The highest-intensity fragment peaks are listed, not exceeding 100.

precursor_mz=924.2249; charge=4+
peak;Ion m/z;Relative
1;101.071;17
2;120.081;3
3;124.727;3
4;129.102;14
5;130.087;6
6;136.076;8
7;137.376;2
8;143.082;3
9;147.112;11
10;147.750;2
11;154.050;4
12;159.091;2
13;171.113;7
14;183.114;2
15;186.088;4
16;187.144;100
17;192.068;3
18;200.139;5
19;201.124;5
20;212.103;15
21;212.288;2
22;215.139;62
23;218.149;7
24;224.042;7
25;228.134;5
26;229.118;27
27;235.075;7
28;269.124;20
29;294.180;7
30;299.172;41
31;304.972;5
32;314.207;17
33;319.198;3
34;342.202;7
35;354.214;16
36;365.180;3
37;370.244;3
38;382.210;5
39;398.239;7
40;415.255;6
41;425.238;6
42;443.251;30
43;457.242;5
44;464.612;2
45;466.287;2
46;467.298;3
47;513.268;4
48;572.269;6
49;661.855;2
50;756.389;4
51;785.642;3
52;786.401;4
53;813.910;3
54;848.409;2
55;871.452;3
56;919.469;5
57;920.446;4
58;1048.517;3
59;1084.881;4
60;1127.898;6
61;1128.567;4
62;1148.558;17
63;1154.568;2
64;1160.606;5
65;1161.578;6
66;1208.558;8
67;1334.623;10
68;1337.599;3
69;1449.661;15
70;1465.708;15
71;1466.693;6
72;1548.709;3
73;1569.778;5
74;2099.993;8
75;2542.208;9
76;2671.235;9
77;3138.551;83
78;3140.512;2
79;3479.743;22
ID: TIVEIPAGKLEKGEEPEYTALRELEEETGYTAK
Conf.: fairly high
Could also be: none
Precursor error: +0.9 ppm
Share of listed intensity explained: 56%
Backbone bonds with an ion: 8 of 32
From protein: ADP-ribose pyrophosphatase (nudF, P54570)
Residues whose order the peaks leave open: T1-I2, P6-E11, K12-Y30
Peak annotations: 129.102 y1-18 | 130.087 y1-17 | 136.076 Imm-Y | 147.112 y1 | 187.144 a2 | 200.139 y2-18 | 201.124 y2-17 | 215.139 b2 | 218.149 y2 | 229.118 int(VE) | 314.207 b3 | 319.198 y3 | 342.202 int(IVE) | 354.214 int(PAGK) | 370.244 int(AGKL) | 415.255 a4 | 425.238 b4-18 | 443.251 b4 | 467.298 int(PAGKL) | 848.409 y22(3+) | 1569.778 y28(2+) | 3138.551 y28 | 3479.743 y31

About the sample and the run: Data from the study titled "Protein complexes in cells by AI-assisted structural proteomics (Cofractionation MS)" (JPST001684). The sample analysed here came from Bacillus subtilis subsp. subtilis str. 168. The peptides come from proteins digested with trypsin. Spectrometer: Q Exactive.